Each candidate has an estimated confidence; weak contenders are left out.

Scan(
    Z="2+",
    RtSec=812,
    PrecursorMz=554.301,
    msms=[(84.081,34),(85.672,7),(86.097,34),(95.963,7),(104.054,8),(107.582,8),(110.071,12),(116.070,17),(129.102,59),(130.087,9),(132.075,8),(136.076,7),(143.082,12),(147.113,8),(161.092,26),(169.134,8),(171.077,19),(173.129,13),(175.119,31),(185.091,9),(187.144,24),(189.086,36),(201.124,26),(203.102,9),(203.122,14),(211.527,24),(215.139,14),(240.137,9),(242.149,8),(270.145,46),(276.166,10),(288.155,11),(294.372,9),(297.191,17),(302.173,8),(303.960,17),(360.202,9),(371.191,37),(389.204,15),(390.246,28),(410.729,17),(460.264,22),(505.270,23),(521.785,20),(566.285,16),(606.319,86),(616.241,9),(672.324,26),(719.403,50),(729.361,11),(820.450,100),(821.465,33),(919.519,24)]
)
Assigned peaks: 84.081 [K-NH3 immonium], 86.097 [L/I immonium], 161.092 [a2], 171.077 [b2-H2O], 173.129 [int. TV-CO], 175.119 [y1], 187.144 [int. TI-CO], 189.086 [b2], 201.124 [int. TV], 215.139 [int. TI], 270.145 [b3-H2O], 288.155 [b3], 360.202 [y6++], 371.191 [b4-H2O], 389.204 [b4], 390.246 [y3], 410.729 [y7++], 460.264 [y8++], 505.270 [y4], 606.319 [y5], 719.403 [y6], 820.450 [y7], 919.519 [y8]
Sequence: STVTITDSKR
Probability correct: 90%
Modified residues: none; Calculated monoisotopic mass: 1106.5932 Da; Cleavages seen: 7 of 9; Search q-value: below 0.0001; Source protein: Titin (Ttn, A2ASS6); Protein positions: 15535-15544; Order not fixed by the main ion series: S1-T2, S8-K9

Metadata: Species: Mus musculus. Digestion protease: trypsin. Instrument: Q Exactive HF, HCD.